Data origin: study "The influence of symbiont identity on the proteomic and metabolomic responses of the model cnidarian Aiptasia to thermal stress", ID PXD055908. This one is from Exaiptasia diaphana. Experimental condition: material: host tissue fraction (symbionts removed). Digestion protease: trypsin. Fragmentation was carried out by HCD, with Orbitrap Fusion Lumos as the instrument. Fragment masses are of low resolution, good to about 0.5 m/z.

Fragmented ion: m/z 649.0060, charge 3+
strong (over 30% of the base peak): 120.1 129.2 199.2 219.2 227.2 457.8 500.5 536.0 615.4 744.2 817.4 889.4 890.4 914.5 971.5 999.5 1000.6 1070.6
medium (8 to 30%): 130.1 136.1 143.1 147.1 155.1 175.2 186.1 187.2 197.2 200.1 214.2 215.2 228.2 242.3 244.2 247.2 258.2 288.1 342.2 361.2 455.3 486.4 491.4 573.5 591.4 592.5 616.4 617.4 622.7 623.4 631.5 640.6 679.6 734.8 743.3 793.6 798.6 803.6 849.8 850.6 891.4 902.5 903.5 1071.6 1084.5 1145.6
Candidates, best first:
1. FVNVQLVGAKPAC(+57.02)GANGSR | very likely
Mods: carbamidomethylation on C13
Theoretical neutral mass: 1944.0000 Da
Explained intensity: 20%
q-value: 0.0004
Precursor neutral mass: 1943.996 Da
Annotation:
175.2  y1
889.4  y9
1145.6  y12
573.5  y12++
622.7  y13++
679.6  y14++
743.3  y15++
849.8  y17++
247.2  b2
361.2  b3
219.2  a2
120.1  imm. F
890.4  y9 13C